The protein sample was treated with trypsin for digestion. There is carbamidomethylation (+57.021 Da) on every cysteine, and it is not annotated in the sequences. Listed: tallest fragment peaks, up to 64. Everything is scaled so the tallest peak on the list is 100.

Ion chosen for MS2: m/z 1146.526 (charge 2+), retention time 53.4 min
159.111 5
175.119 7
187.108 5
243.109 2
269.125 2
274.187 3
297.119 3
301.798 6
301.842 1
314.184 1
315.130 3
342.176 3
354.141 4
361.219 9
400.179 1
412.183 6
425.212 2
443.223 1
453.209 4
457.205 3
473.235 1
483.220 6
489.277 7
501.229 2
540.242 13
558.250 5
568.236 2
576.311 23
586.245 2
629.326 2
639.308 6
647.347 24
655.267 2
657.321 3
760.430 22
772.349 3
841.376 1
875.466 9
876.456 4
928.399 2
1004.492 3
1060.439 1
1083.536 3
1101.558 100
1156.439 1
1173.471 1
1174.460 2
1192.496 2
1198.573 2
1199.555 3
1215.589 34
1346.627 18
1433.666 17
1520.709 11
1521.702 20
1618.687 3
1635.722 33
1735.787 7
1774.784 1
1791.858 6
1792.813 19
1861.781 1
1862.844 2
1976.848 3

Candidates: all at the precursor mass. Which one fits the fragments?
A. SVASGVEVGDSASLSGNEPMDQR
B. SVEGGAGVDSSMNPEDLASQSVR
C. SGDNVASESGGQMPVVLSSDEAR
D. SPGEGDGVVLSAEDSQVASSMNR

It is B, SVEGGAGVDSSMNPEDLASQSVR.

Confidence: 99%
Labelled peaks: 159.111 = a2; 175.119 = y1; 187.108 = b2; 243.109 = GGAG internal; 274.187 = y2; 315.130 = EGGA internal; 361.219 = y3; 412.183 = b5-H2O; 473.235 = a6; 483.220 = b6-H2O; 489.277 = y4; 501.229 = b6; 540.242 = b7-H2O; 558.250 = b7; 576.311 = y5; 629.326 = y6-H2O; 639.308 = b8-H2O; 647.347 = y6; 657.321 = b8; 760.430 = y7; 772.349 = b9; 841.376 = b10-H2O; 875.466 = y8; 928.399 = b11-H2O; 1004.492 = y9; 1083.536 = y10-H2O; 1101.558 = y10; 1173.471 = b13-H2O; 1174.460 = b13-NH3; 1198.573 = y11-NH3; 1215.589 = y11; 1346.627 = y12; 1433.666 = y13; 1520.709 = y14; 1618.687 = y15-NH3; 1635.722 = y15; 1774.784 = y17-NH3; 1862.844 = y18